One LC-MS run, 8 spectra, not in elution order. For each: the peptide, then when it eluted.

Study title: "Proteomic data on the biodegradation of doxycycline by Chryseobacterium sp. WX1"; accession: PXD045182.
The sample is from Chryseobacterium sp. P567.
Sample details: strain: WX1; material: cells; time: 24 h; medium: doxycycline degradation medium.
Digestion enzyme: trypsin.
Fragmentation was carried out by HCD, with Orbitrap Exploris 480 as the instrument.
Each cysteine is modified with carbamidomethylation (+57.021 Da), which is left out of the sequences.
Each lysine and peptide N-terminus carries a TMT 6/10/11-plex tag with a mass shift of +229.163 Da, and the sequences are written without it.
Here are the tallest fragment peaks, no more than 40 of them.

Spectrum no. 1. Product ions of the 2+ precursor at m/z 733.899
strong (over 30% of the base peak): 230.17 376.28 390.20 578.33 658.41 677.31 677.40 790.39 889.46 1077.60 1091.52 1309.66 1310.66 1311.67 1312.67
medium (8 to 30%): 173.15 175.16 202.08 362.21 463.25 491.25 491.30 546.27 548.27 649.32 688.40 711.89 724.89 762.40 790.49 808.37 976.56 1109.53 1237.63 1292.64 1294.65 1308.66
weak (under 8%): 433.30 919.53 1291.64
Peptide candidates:
* CTGEIVSDK: confident
Annotation: whole tag (230.17), y1 (376.28), b8 (1091.52), b4 (677.31), b5 (790.39), y3 (578.33), b6 (889.46), b1 (390.20), y4 (677.40), y8 (1077.60), p-H2O++ (724.89), y5 (790.49), a1 (362.21), b2 (491.25), a4 (649.32), y2 (491.30), a5 (762.40), b3 (548.27), a2 (463.25), y6 (919.53)
Retention time: 21.2 min

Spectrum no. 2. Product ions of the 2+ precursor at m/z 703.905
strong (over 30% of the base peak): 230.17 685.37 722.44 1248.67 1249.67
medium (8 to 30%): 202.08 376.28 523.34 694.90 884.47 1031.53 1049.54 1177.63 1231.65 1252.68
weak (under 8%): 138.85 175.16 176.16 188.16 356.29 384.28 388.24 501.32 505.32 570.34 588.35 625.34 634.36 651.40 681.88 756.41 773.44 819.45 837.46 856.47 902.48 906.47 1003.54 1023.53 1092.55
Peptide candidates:
* GTISGQEEK: fairly confident
Annotation: whole tag (230.17), y1 (376.28), b7-H2O (884.47), b8 (1031.53), p-H2O++ (694.90), y6 (906.47), b6-NH3 (756.41), b4-H2O (570.34), b7 (902.48), b2 (388.24), b4 (588.35), y5 (819.45), b6 (773.44), y3 (634.36), y2 (505.32), b3 (501.32)
Retention time: 17.8 min

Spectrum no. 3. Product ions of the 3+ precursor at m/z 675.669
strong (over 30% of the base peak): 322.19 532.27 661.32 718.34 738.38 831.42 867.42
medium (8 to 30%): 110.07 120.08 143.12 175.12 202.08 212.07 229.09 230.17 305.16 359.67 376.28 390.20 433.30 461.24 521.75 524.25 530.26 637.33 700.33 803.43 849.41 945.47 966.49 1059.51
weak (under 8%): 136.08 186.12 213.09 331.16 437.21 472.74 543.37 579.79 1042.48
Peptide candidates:
* CAAEGLNNVETLSDFR: confident
Annotation: b5 (718.34), y2 (322.19), y7 (867.42), y6 (738.38), b4 (661.32), b6 (831.42), b3 (532.27), b2 (461.24), b7 (945.47), y4 (524.25), y7-H2O (849.41), whole tag (230.17), y1 (175.12), y5 (637.33), b8 (1059.51), a6 (803.43), y8 (966.49), b1 (390.20), int NN (229.09), imm(F) (120.08), b5-H2O (700.33), y2-NH3 (305.16), b8-NH3 (1042.48), y3 (437.21)
Retention time: 33.9 min

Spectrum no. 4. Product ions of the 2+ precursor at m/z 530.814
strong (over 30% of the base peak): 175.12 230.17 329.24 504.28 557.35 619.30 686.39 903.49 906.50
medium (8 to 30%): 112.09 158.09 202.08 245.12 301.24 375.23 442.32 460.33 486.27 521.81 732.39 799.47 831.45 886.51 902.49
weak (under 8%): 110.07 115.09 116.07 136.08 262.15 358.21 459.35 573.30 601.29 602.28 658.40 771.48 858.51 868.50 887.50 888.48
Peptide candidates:
* VLN(deam)ELSR: confident
Annotation: y4 (504.28), b3 (557.35), b4 (686.39), y1 (175.12), whole tag (230.17), y5 (619.30), b1 (329.24), y6 (732.39), y3 (375.23), y2-NH3 (245.12), b2 (442.32), a1 (301.24), b5 (799.47), p-H2O++ (521.81), y1-NH3 (158.09), b6 (886.51), imm(R-NH3) (112.09), y4-H2O (486.27), y5-NH3 (602.28), y2 (262.15), a5 (771.48), y3-NH3 (358.21), y5-H2O (601.29), a4 (658.40), a6 (858.51), b6-H2O (868.50)
Retention time: 24.0 min

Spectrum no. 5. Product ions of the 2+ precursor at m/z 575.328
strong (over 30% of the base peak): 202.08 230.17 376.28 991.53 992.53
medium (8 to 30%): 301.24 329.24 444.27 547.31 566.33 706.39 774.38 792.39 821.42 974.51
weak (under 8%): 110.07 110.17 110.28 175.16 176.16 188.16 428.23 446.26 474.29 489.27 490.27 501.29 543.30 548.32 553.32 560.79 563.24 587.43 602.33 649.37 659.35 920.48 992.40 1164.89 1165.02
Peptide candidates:
* VDGTGDK: confident
Annotation: whole tag (230.17), y1 (376.28), b2 (444.27), b6 (774.38), y5 (706.39), y6 (821.42), b1 (329.24), a1 (301.24), y4 (649.37), b5 (659.35), y3 (548.32), b4 (602.33), b3 (501.29)
Retention time: 14.9 min

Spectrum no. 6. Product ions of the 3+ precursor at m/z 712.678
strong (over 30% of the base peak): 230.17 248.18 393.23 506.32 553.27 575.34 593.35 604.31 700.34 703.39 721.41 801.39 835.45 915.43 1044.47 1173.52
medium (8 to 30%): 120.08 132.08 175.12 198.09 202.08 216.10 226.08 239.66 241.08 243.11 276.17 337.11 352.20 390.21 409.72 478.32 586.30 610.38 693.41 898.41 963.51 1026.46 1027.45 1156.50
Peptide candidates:
* YISQNQEENTFYNTR: confident
Annotation: b2 (506.32), b4 (721.41), b3 (593.35), b1 (393.23), y4 (553.27), y5 (700.34), y7 (915.43), y8 (1044.47), b5 (835.45), b3-H2O (575.34), whole tag (230.17), y9 (1173.52), y6 (801.39), y3 (390.21), int SQ (216.10), y1 (175.12), y8-NH3 (1027.45), a4 (693.41), y7-NH3 (898.41), imm(F) (120.08), y2 (276.17), y8-H2O (1026.46), int QN (243.11), a2 (478.32), b6 (963.51), y9-NH3 (1156.50), int SQ-H2O (198.09)
Retention time: 25.7 min

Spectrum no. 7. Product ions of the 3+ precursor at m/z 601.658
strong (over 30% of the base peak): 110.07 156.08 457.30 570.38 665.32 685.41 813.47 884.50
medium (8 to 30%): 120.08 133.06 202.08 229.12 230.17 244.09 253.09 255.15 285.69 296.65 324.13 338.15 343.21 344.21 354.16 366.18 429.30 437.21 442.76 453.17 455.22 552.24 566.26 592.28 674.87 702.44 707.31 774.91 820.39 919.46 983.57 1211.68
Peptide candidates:
* NLLDQAVLDHAEVH: confident
Annotation: b4 (685.41), y1 (156.08), imm(H) (110.07), b2 (457.30), b5 (813.47), b3 (570.38), b6 (884.50), y12-NH3++ (665.32), y4-H2O (437.21), int DHAE (453.17), b1 (344.21), y7 (820.39), y5 (592.28), y4 (455.22), int DQ (244.09), y2 (255.15), y3-H2O (366.18), b9 (1211.68), b7 (983.57), y6 (707.31), y5++ (296.65), int DH (253.09), b10++ (674.87), a2 (429.30), whole tag (230.17), int HAE (338.15), int LD (229.12), b12++ (774.91), y6++ (354.16), y8 (919.46), int DHA (324.13)
Retention time: 34.1 min

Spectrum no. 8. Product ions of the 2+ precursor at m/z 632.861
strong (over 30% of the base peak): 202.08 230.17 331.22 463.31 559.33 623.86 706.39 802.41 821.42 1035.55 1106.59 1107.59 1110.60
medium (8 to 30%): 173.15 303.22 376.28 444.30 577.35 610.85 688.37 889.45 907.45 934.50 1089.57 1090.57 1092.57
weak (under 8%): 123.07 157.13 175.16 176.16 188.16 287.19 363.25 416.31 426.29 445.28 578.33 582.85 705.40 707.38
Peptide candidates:
* TIN(deam)ENSK: confident
Annotation: whole tag (230.17), b3 (559.33), y4 (706.39), y2 (463.31), b1 (331.22), p-H2O++ (623.86), b5 (802.41), y5 (821.42), y6 (934.50), y1 (376.28), y3 (577.35), b2 (444.30), a1 (303.22), b4 (688.37), b6 (889.45), a2 (416.31), b2-H2O (426.29)
Retention time: 16.4 min